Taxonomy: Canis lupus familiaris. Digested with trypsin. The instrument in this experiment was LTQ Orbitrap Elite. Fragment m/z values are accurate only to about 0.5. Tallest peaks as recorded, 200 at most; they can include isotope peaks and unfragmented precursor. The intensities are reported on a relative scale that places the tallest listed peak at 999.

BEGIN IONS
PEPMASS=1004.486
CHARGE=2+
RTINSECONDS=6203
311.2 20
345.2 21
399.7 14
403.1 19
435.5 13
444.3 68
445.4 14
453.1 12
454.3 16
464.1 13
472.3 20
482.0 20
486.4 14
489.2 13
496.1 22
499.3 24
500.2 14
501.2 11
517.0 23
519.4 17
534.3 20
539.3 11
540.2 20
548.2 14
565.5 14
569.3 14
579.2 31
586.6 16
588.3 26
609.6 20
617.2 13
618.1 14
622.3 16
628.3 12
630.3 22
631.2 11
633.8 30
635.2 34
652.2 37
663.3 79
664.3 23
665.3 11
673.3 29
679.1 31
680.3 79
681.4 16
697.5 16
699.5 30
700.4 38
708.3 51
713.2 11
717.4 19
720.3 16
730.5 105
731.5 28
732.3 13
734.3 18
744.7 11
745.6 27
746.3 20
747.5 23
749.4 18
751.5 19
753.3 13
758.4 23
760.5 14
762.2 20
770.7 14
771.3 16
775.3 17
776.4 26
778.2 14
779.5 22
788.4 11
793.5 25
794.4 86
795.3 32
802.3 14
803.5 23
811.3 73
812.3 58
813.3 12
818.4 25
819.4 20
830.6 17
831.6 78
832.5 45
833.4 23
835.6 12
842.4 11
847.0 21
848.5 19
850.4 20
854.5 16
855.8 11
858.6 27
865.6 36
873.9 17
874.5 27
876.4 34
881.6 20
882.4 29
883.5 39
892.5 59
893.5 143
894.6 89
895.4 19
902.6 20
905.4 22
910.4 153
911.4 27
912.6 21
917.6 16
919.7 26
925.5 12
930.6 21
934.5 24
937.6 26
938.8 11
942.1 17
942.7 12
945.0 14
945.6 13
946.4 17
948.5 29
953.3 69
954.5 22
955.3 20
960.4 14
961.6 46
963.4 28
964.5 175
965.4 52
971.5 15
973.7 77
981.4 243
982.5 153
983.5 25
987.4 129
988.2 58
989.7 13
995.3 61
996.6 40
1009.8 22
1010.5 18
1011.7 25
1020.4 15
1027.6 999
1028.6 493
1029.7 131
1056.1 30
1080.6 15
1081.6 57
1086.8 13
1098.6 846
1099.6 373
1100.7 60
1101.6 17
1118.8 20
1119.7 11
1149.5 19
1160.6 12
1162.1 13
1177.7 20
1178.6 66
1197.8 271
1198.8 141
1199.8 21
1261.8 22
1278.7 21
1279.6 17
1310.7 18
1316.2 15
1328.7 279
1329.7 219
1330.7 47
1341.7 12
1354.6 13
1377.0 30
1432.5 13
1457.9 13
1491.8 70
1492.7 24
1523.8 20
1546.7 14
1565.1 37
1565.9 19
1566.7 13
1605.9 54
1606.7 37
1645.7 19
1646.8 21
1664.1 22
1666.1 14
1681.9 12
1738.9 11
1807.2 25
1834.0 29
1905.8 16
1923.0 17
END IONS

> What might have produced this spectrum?
PSSMNYMVAPVTGNDVGIR
Est. probability: 99%

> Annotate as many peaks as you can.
[(345.2, "y3"), (444.3, "y4"), (445.4, "y4 M+1"), (499.3, "b5-H2O"), (652.2, "a6"), (663.3, "b6-NH3"), (664.3, "b6-NH3 M+1"), (673.3, "y6"), (680.3, "b6"), (681.4, "b6 M+1"), (730.5, "y7"), (731.5, "y7 M+1"), (794.4, "b7-NH3 or y15-H2O++"), (803.5, "y15++"), (811.3, "b7"), (831.6, "y8"), (832.5, "y8 M+1"), (882.4, "a8"), (892.5, "b8-H2O"), (893.5, "b8-NH3"), (894.6, "b8-NH3 M+1"), (910.4, "b8"), (911.4, "b8 M+1"), (930.6, "y9"), (963.4, "b9-H2O"), (964.5, "b9-NH3"), (965.4, "b9-NH3 M+1"), (981.4, "b9"), (982.5, "b9 M+1"), (1027.6, "y10"), (1028.6, "y10 M+1"), (1081.6, "y11-NH3"), (1098.6, "y11"), (1099.6, "y11 M+1"), (1197.8, "y12"), (1198.8, "y12 M+1"), (1278.7, "b12"), (1279.6, "b12 M+1"), (1328.7, "y13"), (1329.7, "y13 M+1"), (1491.8, "y14"), (1492.7, "y14 M+1"), (1605.9, "y15"), (1606.7, "y15 M+1"), (1646.8, "b16-NH3"), (1834.0, "b18")]

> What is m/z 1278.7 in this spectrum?
The signal at m/z 1278.7 is annotated b12: the first 12 residues (PSSMNYMVAPVT), charge 1+.

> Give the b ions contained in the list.
b6, b7, b8, b9, b12 and b18.

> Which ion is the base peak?
m/z 1027.6 corresponds to y10, i.e. the last 10 residues (PVTGNDVGIR), charge 1+.